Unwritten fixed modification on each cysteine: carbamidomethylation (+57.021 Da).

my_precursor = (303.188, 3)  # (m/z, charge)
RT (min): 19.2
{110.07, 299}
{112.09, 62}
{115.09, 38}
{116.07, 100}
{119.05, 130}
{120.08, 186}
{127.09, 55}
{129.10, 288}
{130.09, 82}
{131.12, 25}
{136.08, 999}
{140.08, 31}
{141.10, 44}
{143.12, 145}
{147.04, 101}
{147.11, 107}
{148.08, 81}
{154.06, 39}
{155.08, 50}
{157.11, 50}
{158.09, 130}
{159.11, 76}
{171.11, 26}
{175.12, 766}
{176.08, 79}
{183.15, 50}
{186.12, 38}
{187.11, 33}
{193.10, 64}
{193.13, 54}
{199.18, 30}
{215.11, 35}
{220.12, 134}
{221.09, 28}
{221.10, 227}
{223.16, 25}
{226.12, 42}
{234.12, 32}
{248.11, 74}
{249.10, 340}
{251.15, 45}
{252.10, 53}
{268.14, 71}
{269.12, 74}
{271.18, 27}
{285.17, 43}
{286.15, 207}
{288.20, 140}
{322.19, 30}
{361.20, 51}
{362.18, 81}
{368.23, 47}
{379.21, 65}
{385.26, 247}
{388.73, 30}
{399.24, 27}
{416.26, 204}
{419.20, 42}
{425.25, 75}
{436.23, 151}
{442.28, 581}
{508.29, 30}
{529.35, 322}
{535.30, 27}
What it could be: {"LQHLIQR": "more likely than not, 80%"}
Neutral mass: 906.542 Da
Fragment annotation:
175.12 → y1+
529.35 → y4+
110.07 → Imm-H
286.15 → y2-NH3+
416.26 → y3+
158.09 → y1-NH3+
362.18 → b3-NH3+
379.21 → b3+
112.09 → Imm-R-NH3
361.20 → b3-H2O+
157.11 → y1-H2O+
285.17 → y2-H2O+
399.24 → y3-NH3+

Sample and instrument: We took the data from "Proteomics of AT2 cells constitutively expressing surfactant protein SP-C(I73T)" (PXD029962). Material from Mus musculus was analysed. Enzymatic digestion was performed using trypsin. How were the spectra acquired? On Q Exactive HF, using HCD.